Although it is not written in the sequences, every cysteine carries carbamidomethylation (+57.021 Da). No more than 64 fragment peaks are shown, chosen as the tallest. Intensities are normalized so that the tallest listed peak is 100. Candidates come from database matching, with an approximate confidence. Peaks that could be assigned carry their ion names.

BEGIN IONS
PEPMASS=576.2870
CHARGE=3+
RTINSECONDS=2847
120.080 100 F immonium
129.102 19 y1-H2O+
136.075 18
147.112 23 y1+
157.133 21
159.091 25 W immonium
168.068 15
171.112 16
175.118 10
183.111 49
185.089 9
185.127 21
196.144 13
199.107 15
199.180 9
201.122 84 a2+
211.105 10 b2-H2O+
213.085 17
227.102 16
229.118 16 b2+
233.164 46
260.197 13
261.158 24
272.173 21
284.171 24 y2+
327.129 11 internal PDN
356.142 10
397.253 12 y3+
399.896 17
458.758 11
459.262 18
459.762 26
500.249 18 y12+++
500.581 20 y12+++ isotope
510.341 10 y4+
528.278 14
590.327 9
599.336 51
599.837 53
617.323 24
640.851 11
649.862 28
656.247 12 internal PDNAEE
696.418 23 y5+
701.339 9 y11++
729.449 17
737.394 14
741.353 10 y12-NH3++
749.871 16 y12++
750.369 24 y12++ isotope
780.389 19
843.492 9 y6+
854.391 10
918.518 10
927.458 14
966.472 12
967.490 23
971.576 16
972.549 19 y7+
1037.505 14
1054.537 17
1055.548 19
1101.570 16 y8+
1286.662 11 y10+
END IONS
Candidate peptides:
1. EVPDNAEEFWLLHK: 99%
Modifications: none | Mass error: +1.7 ppm | Backbone bonds with an ion: 11 of 13 | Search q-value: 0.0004 | Source protein: Myotubularin-related protein 9 (mtm-9, Q965W9) | Residues: 46-59 | Protein's organism: Caenorhabditis elegans | Observed mass: 1725.839 Da | Residues whose order the peaks leave open: E1-V2, N5-A6

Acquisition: organism=Caenorhabditis elegans. Recorded for this sample: material: embryos; treatment: heat stress (26 °C); extract: GFP-Trap immunoprecipitation. The proteins were cleaved with trypsin. These are HCD spectra acquired on Orbitrap Exploris 480.